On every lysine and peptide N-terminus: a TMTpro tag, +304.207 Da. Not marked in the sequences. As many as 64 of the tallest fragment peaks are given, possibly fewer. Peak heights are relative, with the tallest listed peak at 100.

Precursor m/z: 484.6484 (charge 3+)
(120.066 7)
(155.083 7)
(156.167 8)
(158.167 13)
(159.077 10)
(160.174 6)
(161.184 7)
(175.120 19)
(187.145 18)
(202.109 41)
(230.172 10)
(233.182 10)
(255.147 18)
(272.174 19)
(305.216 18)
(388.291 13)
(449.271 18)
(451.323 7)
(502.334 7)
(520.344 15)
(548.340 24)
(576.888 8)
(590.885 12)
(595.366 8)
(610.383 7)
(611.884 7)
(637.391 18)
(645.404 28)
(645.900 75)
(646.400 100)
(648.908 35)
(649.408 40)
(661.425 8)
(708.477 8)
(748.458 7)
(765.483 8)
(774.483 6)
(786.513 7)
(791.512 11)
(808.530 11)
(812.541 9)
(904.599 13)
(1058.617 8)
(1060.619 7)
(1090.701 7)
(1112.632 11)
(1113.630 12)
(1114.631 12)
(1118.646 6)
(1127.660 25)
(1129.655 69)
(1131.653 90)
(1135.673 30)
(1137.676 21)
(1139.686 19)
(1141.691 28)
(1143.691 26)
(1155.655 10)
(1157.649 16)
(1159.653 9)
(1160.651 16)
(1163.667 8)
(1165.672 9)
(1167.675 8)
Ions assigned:
y1	175.120
y2	272.174
y4	791.512
y5	904.599
y6²⁺	502.334
y7	1090.701
b2	449.271
b3	548.340
b4	661.425
b5	748.458
b6²⁺	590.885
y2-NH3	255.147
y4-NH3	774.483
a3	520.344
tag ion	305.216
Best candidate: GSVLSKPR
Conf.: 99%
PTMs: only the fixed ones; Precursor error: +8.0 ppm; Cleavages seen: 7 of 7; Observed mass: 1450.923 Da; Order not shown by the fragments: none

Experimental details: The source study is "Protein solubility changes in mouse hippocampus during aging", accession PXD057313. The sample was sourced from Mus musculus. Recorded for this sample: run type: fraction series; material: hippocampus; fraction: 15. The proteins had been digested by trypsin. MS/MS on Orbitrap Exploris 480, fragmentation by HCD.